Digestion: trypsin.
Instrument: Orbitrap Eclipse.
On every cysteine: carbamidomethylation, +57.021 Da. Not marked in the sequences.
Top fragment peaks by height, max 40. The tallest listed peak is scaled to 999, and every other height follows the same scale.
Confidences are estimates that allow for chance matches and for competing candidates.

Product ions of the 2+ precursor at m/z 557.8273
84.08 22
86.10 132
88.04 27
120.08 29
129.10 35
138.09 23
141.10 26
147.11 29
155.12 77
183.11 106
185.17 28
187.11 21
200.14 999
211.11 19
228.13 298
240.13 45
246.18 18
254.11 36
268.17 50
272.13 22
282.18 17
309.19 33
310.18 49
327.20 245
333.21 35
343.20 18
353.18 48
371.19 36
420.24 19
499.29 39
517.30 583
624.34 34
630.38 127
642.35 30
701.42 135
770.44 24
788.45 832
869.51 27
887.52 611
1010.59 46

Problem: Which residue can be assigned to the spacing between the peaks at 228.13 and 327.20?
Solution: The separation is 99.07, consistent with valine (V) at residue mass 99.07.

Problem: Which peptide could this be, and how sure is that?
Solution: NLVSALPSSVK [near certain, 99%]

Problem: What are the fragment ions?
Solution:
| m/z | ion |
|---|---|
| 200.14 | a2+ |
| 788.45 | y8+ |
| 887.52 | y9+ |
| 517.30 | y5+ |
| 228.13 | b2+ |
| 327.20 | b3+ |
| 701.42 | y7+ |
| 86.10 | imm. L/I |
| 630.38 | y6+ |
| 310.18 | b3-NH3+ |
| 499.29 | y5-H2O+ |
| 254.11 | PSS-H2O internal |
| 371.19 | PSSV internal |
| 129.10 | y1-H2O+ |
| 333.21 | y3+ |
| 309.19 | b3-H2O+ |
| 147.11 | y1+ |
| 869.51 | y9-H2O+ |
| 770.44 | y8-H2O+ |
| 272.13 | PSS internal |
| 84.08 | imm. K-NH3 |
| 187.11 | VS internal |
| 420.24 | y4+ |
| 211.11 | b2-NH3+ |
| 246.18 | y2+ |
| 282.18 | ALP internal |

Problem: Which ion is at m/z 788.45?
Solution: m/z 788.45 is assigned as y8+, that is, the last 8 residues (SALPSSVK), charge 1+.

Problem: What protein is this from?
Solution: NAD(P)-binding domain-containing protein (KIW84_022209, A0A9D4YBX7, Pisum sativum), residues 180 to 190.